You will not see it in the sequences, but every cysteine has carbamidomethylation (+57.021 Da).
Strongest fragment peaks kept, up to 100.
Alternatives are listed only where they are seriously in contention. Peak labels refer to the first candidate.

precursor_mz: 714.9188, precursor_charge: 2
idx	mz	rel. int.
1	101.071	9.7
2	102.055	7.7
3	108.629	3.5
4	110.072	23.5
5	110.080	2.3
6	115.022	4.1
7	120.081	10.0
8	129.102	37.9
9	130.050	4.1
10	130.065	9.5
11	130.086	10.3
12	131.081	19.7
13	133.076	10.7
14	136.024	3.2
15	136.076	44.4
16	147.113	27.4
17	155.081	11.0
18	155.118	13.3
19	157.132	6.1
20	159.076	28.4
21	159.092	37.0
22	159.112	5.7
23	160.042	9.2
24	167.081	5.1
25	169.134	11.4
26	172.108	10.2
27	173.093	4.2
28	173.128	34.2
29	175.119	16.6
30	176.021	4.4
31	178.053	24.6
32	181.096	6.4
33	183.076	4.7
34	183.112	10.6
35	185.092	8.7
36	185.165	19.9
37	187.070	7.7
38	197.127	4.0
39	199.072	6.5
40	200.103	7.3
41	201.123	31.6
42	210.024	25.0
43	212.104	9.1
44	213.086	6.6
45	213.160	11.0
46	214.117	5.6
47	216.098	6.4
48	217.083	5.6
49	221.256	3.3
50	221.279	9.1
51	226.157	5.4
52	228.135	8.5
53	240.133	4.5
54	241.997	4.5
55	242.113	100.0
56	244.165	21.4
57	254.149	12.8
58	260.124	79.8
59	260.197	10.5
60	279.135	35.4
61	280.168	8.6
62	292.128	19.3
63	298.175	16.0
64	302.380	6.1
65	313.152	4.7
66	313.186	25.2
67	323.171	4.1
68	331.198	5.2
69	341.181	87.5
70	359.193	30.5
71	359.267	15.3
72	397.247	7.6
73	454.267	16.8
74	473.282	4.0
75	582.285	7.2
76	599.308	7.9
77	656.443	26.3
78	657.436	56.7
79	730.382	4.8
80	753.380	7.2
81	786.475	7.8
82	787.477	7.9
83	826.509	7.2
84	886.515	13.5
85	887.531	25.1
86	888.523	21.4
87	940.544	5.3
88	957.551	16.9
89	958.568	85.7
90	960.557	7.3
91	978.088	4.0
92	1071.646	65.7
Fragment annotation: 242.113 b3-H2O | 341.181 b4-H2O | 260.124 b3 | 129.102 y1-H2O | 359.193 b4 | 159.076 b2 | 147.113 y1 | 656.443 y6 | 131.081 a2 | 957.551 y9 | 454.267 b5-H2O | 298.175 internal PSI | 359.267 y3 | 886.515 y8 | 260.197 y2 | 130.086 y1-NH3 | 102.055 imm(E) | 397.247 internal PSIV | 940.544 y9-NH3 | 331.198 a4
Match: SATVLATEPSIVLK, probability 99%
Modified residues: none
Molecular formula: C64H113N15O21
Calculated mass: 1427.8235 Da
Precursor error: -0.3 ppm
Matched intensity: 36%
Bonds covered: 9 of 13

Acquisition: Digestion was done with trypsin. Tandem mass spectra were obtained on Orbitrap Fusion. Charge deconvolution was applied to those fragments whose charge was readable.